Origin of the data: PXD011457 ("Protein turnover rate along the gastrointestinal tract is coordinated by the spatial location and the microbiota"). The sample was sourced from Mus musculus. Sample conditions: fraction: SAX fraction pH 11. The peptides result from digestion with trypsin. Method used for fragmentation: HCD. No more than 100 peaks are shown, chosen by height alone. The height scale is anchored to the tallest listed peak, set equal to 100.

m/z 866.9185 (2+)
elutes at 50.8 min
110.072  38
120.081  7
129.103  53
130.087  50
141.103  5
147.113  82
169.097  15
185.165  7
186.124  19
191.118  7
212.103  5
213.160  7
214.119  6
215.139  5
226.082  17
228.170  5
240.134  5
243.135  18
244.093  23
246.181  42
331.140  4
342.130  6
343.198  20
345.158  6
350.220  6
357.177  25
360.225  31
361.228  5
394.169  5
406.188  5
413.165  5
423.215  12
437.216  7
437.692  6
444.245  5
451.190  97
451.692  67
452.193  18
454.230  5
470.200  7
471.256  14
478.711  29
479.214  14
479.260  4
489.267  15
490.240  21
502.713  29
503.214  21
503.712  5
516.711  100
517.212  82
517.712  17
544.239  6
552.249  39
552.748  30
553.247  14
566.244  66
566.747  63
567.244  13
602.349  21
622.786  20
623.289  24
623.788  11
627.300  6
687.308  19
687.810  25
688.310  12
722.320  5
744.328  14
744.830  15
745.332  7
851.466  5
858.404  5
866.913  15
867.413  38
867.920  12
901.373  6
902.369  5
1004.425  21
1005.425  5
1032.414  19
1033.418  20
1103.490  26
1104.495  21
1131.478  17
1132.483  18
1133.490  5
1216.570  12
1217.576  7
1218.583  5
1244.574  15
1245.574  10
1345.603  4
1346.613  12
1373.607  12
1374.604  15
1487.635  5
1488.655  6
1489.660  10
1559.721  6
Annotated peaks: imm. H = 110.072 | imm. F = 120.081 | y1-18 = 129.103 | y1-17 = 130.087 | y1 = 147.113 | int. VL-28 = 185.165 | int. NV-28 = 186.124 | a2 = 191.118 | int. VL = 213.160 | int. NV = 214.119 | int. LE-28 = 215.139 | int. EN-18 = 226.082 | y2-18 = 228.170 | int. LE = 243.135 | int. EN = 244.093 | y2 = 246.181 | y3-17 = 343.198 | int. NMV = 345.158 | int. LEN = 357.177 | y3 = 360.225 | y3 isotope = 361.228 | b7^2 = 451.190 | b7^2 isotope = 451.692 | b7^2 2nd isotope = 452.193 | y4-18 = 471.256 | y4 = 489.267 | b4 = 490.240 | b8^2 = 516.711 | b8^2 isotope = 517.212 | b8^2 2nd isotope = 517.712 | b9^2 = 566.244 | b9^2 isotope = 566.747 | b9^2 2nd isotope = 567.244 | y5 = 602.349 | b10^2 = 622.786 | b10^2 isotope = 623.289 | b10^2 2nd isotope = 623.788 | b5 = 627.300 | b11^2 = 687.308 | b11^2 isotope = 687.810 | b11^2 2nd isotope = 688.310 | b12^2 = 744.328 | b12^2 isotope = 744.830 | b12^2 2nd isotope = 745.332 | precursor-17^2 = 858.404 | precursor^2 = 866.913 | b7 = 901.373 | b7 isotope = 902.369 | a8 = 1004.425 | a8 isotope = 1005.425 | b8 = 1032.414 | b8 isotope = 1033.418 | a9 = 1103.490 | a9 isotope = 1104.495 | b9 = 1131.478 | b9 isotope = 1132.483 | b9 2nd isotope = 1133.490 | a10 = 1216.570 | a10 isotope = 1217.576 | a10 2nd isotope = 1218.583 | b10 = 1244.574 | b10 isotope = 1245.574 | b11 = 1373.607 | b11 isotope = 1374.604
Best match: AFDRHC[+57.0215]NMVLENVK
Match probability: 99%
Runners-up: none found
Precursor error: +2.3 ppm
Bond coverage: 9 of 13
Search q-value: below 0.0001